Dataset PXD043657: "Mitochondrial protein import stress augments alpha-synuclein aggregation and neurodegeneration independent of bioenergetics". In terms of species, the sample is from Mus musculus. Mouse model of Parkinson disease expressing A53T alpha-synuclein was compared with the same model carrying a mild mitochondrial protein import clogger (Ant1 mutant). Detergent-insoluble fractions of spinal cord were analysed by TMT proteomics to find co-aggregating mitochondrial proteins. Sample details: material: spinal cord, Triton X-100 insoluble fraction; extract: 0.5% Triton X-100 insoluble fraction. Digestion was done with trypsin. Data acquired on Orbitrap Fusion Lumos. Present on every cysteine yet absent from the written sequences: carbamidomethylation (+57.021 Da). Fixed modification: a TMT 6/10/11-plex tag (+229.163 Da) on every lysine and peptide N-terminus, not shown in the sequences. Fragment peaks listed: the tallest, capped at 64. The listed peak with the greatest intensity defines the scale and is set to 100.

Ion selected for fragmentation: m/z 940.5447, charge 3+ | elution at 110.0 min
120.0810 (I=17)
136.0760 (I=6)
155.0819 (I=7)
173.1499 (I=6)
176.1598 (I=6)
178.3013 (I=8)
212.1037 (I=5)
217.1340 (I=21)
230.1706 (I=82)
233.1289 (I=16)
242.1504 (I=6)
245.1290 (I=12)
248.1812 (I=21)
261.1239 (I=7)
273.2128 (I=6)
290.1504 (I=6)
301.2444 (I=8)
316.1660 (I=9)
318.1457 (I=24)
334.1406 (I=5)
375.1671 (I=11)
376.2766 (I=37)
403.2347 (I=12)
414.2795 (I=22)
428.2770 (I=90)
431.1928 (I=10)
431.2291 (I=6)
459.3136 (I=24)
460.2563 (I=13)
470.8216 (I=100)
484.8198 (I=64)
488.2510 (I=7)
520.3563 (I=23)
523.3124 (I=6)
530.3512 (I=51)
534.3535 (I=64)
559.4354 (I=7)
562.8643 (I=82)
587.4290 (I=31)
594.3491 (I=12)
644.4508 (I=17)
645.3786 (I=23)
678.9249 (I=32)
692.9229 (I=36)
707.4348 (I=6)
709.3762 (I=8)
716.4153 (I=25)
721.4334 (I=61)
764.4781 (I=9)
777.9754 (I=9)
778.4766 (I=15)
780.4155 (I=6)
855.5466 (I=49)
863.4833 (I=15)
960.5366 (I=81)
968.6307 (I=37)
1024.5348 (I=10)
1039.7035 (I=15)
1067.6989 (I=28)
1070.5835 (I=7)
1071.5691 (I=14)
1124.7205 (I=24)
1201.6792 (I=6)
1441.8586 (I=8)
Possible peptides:
* KGPNIVGPYGILQPFADAM[Oxidation]K - almost certain, 99%
Modified residues: oxidation on M19
Elemental formula: C122[13C]12H214N27[15N]3O33S
Monoisotopic mass: 2818.6024 Da
Precursor mass error: +3.5 ppm
Neutral mass: 2818.612 Da
Fragment matches:
- b4 2+, 428.2770
- cleaved tag, 230.1706
- b7 2+, 562.8643
- y7-CH4SO, 960.5366
- b6 2+, 534.3535
- b5 2+, 484.8198
- b10 2+, 721.4334
- y3-CH4SO, 530.3512
- b4, 855.5466
- y1, 376.2766
- b5, 968.6307
- b9 2+, 692.9229
- b1, 587.4290
- b6, 1067.6989
- y5-CH4SO, 716.4153
- internal GPY, 318.1457
- b7, 1124.7205
- y2-CH4SO, 459.3136
- y4-CH4SO, 645.3786
- internal PF-CO, 217.1340
- imm F, 120.0810
- b2, 644.4508
- internal PY-CO, 233.1289
- a6, 1039.7035
- b11 2+ isotope, 778.4766
- y6-CH4SO, 863.4833
- y3, 594.3491
- internal PF, 245.1290
- internal GPYG, 375.1671
- internal PFAD, 431.1928
- y7, 1024.5348
- b11 2+, 777.9754
- internal PFA, 316.1660
- b10, 1441.8586
- y4, 709.3762
- internal PY, 261.1239
- a1, 559.4354
- internal GP, 155.0819
- imm Y, 136.0760
- internal LQ, 242.1504
- y5, 780.4155
- y2, 523.3124
- y9-CH4SO, 1201.6792
- internal PYGI, 431.2291
- internal PN, 212.1037
- internal FAD, 334.1406